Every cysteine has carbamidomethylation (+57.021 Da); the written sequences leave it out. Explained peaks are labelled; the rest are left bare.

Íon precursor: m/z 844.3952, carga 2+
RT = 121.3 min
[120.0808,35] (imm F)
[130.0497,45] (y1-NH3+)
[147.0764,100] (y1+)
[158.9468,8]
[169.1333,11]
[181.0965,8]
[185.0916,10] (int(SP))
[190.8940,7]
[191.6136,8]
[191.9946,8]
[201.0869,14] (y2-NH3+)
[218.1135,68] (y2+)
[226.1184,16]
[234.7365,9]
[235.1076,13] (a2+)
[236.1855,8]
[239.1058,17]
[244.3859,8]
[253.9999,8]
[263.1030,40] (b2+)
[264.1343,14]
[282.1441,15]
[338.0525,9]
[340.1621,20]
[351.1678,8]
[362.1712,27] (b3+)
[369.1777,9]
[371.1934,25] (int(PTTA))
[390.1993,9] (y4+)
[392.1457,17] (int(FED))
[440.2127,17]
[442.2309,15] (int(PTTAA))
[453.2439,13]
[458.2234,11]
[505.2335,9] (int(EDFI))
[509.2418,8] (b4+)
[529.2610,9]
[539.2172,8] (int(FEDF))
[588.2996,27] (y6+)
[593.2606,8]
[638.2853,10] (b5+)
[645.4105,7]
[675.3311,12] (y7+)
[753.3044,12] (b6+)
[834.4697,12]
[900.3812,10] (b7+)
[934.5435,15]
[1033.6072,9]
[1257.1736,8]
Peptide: FDVFEDFISPTTAAQ (99%)
Elemental formula: C78H110N16O26 | Error: -1.1 ppm | Intensity explained: 63% | Backbone bonds with an ion: 11 of 14 | From protein: Importin-7 (IPO7, O95373) | Protein positions: 380-394 | Taxon: Homo sapiens | Cleavage: one end was not made by the enzyme | Order not shown by the fragments: F1-D2, P10-T11, T12-A13

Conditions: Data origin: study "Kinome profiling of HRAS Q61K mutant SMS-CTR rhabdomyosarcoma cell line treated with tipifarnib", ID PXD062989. Sample from Homo sapiens. Digestion: trypsin. How were the spectra acquired? On Q Exactive HF, using HCD.